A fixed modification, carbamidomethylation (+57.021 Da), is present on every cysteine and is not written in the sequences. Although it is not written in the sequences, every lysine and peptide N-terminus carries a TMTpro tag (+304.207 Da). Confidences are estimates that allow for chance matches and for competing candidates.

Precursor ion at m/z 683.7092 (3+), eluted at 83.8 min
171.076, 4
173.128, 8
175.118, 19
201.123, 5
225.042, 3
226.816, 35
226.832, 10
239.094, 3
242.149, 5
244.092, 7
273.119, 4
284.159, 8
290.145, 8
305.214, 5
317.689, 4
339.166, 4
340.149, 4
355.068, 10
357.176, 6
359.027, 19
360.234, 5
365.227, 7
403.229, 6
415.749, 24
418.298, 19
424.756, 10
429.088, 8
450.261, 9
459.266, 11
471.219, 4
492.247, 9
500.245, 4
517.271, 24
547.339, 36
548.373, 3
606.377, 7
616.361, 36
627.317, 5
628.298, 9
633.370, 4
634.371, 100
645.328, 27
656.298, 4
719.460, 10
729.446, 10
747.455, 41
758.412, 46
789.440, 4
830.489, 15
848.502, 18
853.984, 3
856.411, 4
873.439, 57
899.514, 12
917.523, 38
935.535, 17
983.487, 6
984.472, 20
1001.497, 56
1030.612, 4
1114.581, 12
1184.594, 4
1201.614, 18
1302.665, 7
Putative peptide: LESITSLQDLQNLDR
Confidence in the match: very high
Modifications: only the fixed ones
Chemical formula: C81[13C]7H150N22[15N]2O31
Precursor error: -0.8 ppm
Bonds covered: 14 of 14
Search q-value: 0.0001
Assigned peaks:
ion	m/z
y1	175.118
y2	290.145
y3	403.229
y4	517.271
y5	645.328
y6	758.412
y7	873.439
y8	1001.497
y9	1114.581
y10	1201.614
y11	1302.665
b1	418.298
b2	547.339
b3	634.371
b4	747.455
b5	848.502
b6	935.535
y2-17	273.119
y4-17	500.245
y5-18	627.317
y5-17	628.298
y7-17	856.411
y8-18	983.487
y8-17	984.472
y8-18^2	492.247
y10-17	1184.594
b3-18	616.361
b4-18	729.446
b5-18	830.489
b6-18	917.523
b7-18	1030.612
a3	606.377
a4	719.460
int. SI-28	173.128
int. SI	201.123
int. LQ	242.149
int. QD	244.092
int. LQD	357.176
int. DLQN	471.219
intact tag	305.214

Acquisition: The sample comes from Bdellovibrio bacteriovorus HD100. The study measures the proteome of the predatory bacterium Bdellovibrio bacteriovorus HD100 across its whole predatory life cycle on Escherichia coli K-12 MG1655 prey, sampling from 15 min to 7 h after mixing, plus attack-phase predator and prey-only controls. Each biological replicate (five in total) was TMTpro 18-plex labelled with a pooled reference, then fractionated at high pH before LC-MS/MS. Digestion was done with trypsin. These spectra were measured on Orbitrap Fusion Lumos.